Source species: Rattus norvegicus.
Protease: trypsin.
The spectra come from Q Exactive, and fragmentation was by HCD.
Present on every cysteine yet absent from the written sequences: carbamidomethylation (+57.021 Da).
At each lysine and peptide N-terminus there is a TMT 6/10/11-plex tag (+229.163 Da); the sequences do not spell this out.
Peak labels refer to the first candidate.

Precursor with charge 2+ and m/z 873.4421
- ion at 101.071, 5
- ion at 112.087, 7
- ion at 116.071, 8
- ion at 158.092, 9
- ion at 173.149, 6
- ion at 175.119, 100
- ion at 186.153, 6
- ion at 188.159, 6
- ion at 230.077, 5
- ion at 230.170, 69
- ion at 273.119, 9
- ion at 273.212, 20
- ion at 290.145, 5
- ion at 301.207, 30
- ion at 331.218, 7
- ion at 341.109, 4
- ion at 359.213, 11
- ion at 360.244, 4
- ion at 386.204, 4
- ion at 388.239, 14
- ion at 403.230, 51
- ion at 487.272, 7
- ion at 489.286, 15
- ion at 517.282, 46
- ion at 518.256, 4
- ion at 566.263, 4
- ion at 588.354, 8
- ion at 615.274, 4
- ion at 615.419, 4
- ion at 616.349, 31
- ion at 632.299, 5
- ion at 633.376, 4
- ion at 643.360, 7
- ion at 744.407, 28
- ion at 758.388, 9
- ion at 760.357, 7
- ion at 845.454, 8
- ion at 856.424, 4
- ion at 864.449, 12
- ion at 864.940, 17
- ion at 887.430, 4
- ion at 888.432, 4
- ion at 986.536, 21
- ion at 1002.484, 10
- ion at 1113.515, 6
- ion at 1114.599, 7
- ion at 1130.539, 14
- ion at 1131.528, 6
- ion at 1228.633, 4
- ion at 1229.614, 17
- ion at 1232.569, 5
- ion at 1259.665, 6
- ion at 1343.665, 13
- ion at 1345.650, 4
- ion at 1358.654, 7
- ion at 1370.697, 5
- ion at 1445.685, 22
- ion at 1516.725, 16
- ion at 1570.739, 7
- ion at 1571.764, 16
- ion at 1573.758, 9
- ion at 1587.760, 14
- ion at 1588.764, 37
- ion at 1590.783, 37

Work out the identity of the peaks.
y1 +R (175.12), y2 +D (290.15), y3 +L (403.23), y4 +D (518.26), y5 +N (632.30), y6 +Q (760.36), y8 +EL (1002.48), y9 +Q (1130.54), y10 +V (1229.61), y11 +E (1358.65), y12 +S (1445.69), b1 +A (301.21), b2 +S (388.24), b3 +E (517.28), b4 +V (616.35), b5 +Q (744.41), b7 +EL (986.54), b8 +Q (1114.60), b9 +N (1228.63), b10 +D (1343.67), b12 +LD (1571.76), y1-NH3 (158.09), y2-NH3 (273.12), y3-NH3 (386.20), y5-NH3 (615.27), y9-NH3 (1113.52), b6-NH3 (856.42), a1 (273.21), a2 (360.24), a3 (489.29), a4 (588.35), parent-H2O++ (864.45), parent-NH3++ (864.94), int ND (230.08), immonium Q (101.07), immonium R-NH3 (112.09), whole tag (230.17)

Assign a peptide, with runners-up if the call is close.
1. ASEVQELQNDLDR, 90%

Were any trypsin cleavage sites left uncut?
There are none.

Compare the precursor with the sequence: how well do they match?
That is an error of -5.6 ppm, since the calculated m/z is 873.4470.